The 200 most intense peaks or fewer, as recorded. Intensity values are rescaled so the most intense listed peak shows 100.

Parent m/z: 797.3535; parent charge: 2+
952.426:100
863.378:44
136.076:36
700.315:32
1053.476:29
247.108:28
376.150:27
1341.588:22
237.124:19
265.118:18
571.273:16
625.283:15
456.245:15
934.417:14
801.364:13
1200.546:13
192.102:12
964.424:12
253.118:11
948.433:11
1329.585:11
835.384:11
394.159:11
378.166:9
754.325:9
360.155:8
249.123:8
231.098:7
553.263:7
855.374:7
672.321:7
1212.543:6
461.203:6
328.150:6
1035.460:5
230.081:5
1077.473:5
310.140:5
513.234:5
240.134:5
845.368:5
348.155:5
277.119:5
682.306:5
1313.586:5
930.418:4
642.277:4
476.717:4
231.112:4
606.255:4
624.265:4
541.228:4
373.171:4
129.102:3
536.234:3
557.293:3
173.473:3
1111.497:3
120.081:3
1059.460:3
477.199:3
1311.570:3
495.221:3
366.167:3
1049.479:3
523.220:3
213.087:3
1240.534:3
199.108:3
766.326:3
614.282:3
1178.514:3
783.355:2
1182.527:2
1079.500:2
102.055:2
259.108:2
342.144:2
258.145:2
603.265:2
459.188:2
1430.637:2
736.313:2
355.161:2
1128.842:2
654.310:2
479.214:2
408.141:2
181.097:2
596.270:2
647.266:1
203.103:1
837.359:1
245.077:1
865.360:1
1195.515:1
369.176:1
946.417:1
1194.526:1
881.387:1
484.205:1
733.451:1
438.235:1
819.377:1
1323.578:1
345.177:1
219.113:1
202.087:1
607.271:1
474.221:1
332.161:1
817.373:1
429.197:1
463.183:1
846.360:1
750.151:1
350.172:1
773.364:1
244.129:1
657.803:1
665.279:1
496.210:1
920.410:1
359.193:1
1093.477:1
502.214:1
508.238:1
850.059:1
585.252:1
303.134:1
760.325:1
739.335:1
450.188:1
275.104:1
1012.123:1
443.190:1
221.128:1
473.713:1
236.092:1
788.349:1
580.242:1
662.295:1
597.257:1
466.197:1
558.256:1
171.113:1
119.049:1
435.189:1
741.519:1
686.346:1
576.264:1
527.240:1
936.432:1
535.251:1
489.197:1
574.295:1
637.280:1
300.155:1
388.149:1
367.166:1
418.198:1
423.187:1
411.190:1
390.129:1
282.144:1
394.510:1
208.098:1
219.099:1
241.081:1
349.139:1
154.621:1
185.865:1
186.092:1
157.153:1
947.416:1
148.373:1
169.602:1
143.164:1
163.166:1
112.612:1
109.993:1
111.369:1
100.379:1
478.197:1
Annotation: y2 +YA 253.118, y5 +KDE 625.283, y6 +E 754.325, y7 +T 855.374, y8 +P 952.426, y8^2 476.717, y9 +T 1053.476, y9^2 527.240, y10 +F 1200.546, y11 +E 1329.585, y12 +T 1430.637, b2 +YT 265.118, b3 +E 394.159, b4 +F 541.228, b5 +T 642.277, b6 +P 739.335, b10 1212.543, b11 +E 1341.588, y5-H2O 607.271, y6-H2O 736.313, y7-H2O 837.359, y8-H2O 934.417, y9-H2O 1035.460, y10-H2O 1182.527, y11-H2O 1311.570, b2-H2O 247.108, b3-H2O 376.150, b4-H2O 523.220, b5-H2O 624.265, b9-H2O 1079.500, b10-H2O 1194.526, b10-NH3 1195.515, b11-H2O 1323.578, b11-H2O^2 662.295, a2 237.124, a3 366.167, a4 513.234, a5 614.282, a11 1313.586, precursor-H2O^2 788.349, int. TP-CO 171.113, int. TP-H2O 181.097, int. TP 199.108, int. TE-CO 203.103, int. TE-H2O 213.087, int. FT-CO 221.128, int. TE 231.098, int. FT-H2O 231.112, int. EK-H2O 240.134, int. KD 244.129, int. DE 245.077, int. FT 249.123, int. EK 258.145, int. EF-H2O 259.108, int. EF 277.119, int. TPT-H2O 282.144, int. TPT 300.155, int. PTE-H2O 310.140, int. PTE 328.150, int. EKD-H2O 355.161, int. TEK 359.193, int. TEF-H2O 360.155, int. EKD 373.171, int. TEF 378.166, int. DEY-H2O 390.129, int. DEY 408.141, int. TPTE 429.197, int. PTEK 456.245, int. TEKD 474.221, int. TEFT 479.214, int. EKDE 502.214, int. KDEY 536.234, int. PTEKD 571.273, int. PTEKDE 700.315, Imm-E 102.055, Imm-F 120.081, Imm-Y 136.076, a3 13C 367.166
Shortlist: {"YTEFTPTEKDEYA": "99%"}
Formula: C72H100N14O27
Calculated mass: 1592.6882 Da
Precursor error: +2.6 ppm
Explained intensity: 70%
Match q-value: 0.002

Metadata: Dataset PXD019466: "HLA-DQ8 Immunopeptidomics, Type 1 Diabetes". The sample derives from Homo sapiens. Cells lysed, HLA-DQ purified with anti-DQ antibody (SPV-L3), peptides eluted with acetic acid, RP-HPLC fractionated, concatenated fractions analysed by nanoLC on Orbitrap Fusion, data-dependent acquisition. The sample: material: B lymphoblastoid cells (EBV-transformed), HLA-DQ8 immunopurified peptides; extract: anti-HLA-DQ immunoaffinity, acid elution. Digestion protocol: none (no protease). Mass spectrometer: Orbitrap Fusion.